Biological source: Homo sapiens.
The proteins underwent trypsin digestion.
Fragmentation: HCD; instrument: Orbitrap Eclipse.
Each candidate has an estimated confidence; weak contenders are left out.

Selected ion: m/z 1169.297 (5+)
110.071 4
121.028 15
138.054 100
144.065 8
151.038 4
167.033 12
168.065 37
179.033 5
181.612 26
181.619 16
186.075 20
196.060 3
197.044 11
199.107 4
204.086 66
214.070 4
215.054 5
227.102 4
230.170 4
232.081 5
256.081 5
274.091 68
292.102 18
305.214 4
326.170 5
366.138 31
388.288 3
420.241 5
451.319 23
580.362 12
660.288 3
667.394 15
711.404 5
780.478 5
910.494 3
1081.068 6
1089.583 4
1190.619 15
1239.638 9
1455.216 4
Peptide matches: unknown
Neutral mass: 5841.449 Da